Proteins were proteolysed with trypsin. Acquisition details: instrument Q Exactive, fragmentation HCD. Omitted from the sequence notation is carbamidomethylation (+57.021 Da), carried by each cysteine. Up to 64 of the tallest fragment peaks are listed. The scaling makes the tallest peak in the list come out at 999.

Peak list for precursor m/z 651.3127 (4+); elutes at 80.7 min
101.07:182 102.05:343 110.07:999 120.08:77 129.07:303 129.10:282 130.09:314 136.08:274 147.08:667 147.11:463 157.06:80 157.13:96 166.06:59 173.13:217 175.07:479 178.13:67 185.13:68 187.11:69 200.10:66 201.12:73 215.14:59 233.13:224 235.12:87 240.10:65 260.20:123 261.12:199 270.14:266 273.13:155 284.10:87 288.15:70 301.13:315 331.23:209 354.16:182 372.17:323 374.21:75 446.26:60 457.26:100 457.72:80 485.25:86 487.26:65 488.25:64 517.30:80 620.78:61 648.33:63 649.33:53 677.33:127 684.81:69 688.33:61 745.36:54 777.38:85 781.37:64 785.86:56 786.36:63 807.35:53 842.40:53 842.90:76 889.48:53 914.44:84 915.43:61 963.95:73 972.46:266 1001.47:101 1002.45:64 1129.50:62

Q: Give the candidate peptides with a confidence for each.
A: SSLAYHPYLNAQQQSHEMADALK
Posterior probability: 0.99

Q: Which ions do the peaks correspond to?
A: 101.07 [immonium Q]; 102.05 [immonium E]; 110.07 [immonium H]; 129.10 [y1-H2O]; 130.09 [y1-NH3]; 136.08 [immonium Y]; 147.08 [a2]; 147.11 [y1]; 157.06 [b2-H2O]; 157.13 [internal-LA-CO]; 173.13 [internal-SL-CO]; 175.07 [b2]; 185.13 [internal-LA]; 200.10 [internal-AQ]; 201.12 [internal-SL]; 233.13 [internal-PY-CO]; 235.12 [internal-HP]; 260.20 [y2]; 261.12 [internal-PY]; 270.14 [b3-H2O]; 273.13 [internal-YH-CO]; 288.15 [b3]; 301.13 [internal-YH]; 331.23 [y3]; 372.17 [internal-AYH]; 374.21 [internal-PYL]; 446.26 [y4]; 457.72 [y8++]; 485.25 [internal-LAYH]; 488.25 [internal-PYLN]; 517.30 [y5]; 620.78 [y11-NH3++]; 648.33 [y6]; 684.81 [y12-NH3++]; 777.38 [y7]; 785.86 [y14++]; 786.36 [y14++ isotope]; 842.40 [y15++]; 842.90 [y15++ isotope]; 914.44 [y8]; 915.43 [y16-NH3++]; 963.95 [y17-NH3++]; 972.46 [y17++]; 1001.47 [y9]

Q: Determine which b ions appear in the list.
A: b2 and b3.

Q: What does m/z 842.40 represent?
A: At m/z 842.40: y15++, corresponding to the last 15 residues (LNAQQQSHEMADALK), charge 2+.